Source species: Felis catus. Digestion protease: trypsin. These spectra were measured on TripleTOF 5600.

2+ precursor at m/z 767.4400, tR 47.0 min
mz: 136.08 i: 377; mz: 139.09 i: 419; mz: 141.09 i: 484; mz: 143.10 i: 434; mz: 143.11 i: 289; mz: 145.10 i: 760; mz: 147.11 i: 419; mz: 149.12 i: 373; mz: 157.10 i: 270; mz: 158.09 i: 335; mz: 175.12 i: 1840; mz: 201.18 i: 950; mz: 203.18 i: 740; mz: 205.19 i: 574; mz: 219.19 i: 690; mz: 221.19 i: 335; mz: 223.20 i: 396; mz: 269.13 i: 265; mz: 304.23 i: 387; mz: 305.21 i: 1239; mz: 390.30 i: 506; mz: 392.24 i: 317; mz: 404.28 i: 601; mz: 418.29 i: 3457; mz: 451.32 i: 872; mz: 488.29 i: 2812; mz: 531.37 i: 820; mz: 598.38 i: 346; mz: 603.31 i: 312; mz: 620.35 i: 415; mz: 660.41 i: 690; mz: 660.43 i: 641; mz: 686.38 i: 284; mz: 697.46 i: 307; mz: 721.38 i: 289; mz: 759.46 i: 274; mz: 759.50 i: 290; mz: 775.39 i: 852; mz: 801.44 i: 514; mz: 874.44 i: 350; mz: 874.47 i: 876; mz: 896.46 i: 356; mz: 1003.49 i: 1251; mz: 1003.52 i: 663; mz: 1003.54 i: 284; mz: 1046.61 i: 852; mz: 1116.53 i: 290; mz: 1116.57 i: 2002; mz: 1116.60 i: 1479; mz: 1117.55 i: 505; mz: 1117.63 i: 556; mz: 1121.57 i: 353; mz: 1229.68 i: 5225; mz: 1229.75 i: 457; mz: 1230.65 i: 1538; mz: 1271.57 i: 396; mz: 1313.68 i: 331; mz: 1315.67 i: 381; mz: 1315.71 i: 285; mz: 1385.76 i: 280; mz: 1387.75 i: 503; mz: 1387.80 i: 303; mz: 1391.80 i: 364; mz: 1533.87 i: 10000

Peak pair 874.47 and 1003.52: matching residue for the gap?
For a gap of 129.05, the match is glutamate (E), with residue mass 129.04.

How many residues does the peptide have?
It contains 11 residues.

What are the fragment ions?
y1 +R: 175.12
y4 +LAE: 488.29
y5 +D: 603.31
y7 +TA: 775.39
y8 +V: 874.47
y9 +E: 1003.52
y10 +L: 1116.60
b1 +[+304.2054]-L: 418.29
b2 +L: 531.37
b3 +E: 660.43
b4 +V: 759.50
b7 +TAD: 1046.61
y1-NH3: 158.09
a1: 390.30

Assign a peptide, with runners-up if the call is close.
  [+304.2054]-LLEVTADLAER: firm, 99%

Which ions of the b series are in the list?
b1, b2, b3, b4 and b7.

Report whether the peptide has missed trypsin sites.
No site was missed.